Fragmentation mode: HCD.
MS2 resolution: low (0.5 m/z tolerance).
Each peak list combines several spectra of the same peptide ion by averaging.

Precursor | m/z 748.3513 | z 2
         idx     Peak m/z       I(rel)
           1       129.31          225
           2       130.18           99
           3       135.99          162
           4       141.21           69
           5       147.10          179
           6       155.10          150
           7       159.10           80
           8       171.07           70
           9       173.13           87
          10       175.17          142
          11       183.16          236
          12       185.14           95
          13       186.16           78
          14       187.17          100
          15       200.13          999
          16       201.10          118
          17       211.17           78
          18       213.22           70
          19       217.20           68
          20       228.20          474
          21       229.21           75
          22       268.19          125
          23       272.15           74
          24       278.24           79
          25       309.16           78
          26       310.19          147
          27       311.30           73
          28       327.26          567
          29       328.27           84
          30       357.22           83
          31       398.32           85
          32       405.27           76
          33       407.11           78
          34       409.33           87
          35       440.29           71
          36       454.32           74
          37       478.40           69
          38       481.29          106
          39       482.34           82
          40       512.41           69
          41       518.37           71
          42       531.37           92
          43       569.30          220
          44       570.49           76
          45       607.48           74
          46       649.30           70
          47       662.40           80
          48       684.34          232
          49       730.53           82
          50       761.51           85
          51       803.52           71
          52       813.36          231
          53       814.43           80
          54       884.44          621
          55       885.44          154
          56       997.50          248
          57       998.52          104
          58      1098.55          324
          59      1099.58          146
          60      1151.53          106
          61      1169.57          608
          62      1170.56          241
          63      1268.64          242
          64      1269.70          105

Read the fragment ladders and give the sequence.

Since the precursor at m/z 748.3513 has charge 2+, its neutral mass is 1494.688 Da.

y ions in order from the C-terminus, measured from water plus a proton (19.018):
y1 147.10: +128.08 = K/Q
y2 278.24: +131.14 = M
y3 409.33: +131.09 = M
y(n) 569.30: +159.97 = a gap that may be C + G (this step gives no order)
y(n) 684.34: +115.04 = D
y(n) 813.36: +129.02 = E
y(n) 884.44: +71.08 = A
y(n) 997.50: +113.06 = L/I
y(n) 1098.55: +101.05 = T
y(n) 1169.57: +71.02 = A
y(n) 1268.64: +99.07 = V
The whole peptide (MH+) lies 227.06 above the last y ion, matching a gap that may be A + R, or K/Q + V, or L/I + N (this step gives no order)

b series from the N-terminal end, starting value H+ (1.007):
b2 228.20: +227.19 = a gap that may be A + R, or K/Q + V, or L/I + N (this step gives no order)
b3 327.26: +99.06 = V
b4 398.32: +71.06 = A

That gives [gap 227.19]VATLAED[gap 159.97]MM(K/Q); these steps do not settle the rest. Mass does not tell L from I, so L stands for either.

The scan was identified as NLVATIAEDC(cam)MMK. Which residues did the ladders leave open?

227.19: NL, 227.127 by calculation
159.97: C(cam), 160.031 by calculation
Whole peptide: calculated 1494.688 Da, measured 1494.688.

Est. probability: 99%
Identified fragments:
| m/z | ion |
|---|---|
| 200.13 | a2 |
| 884.44 | y7 |
| 1169.57 | y10 |
| 327.26 | b3 |
| 228.20 | b2 |
| 1098.55 | y9 |
| 997.50 | y8 |
| 1268.64 | y11 |
| 1170.56 | y10 isotope |
| 684.34 | y5 |
| 813.36 | y6 |
| 569.30 | y4 |
| 147.10 | y1 |
| 885.44 | y7 isotope |
| 310.19 | b3-NH3 |
| 1099.58 | y9 isotope |
| 481.29 | b5-H2O |
| 1151.53 | y10-H2O |
| 1269.70 | y11 isotope |
| 998.52 | y8 isotope |
| 409.33 | y3 |
| 398.32 | b4 |
| 814.43 | y6 isotope |
| 278.24 | y2 |
| 309.16 | b3-H2O |
| 211.17 | b2-NH3 |
| 570.49 | y4 isotope |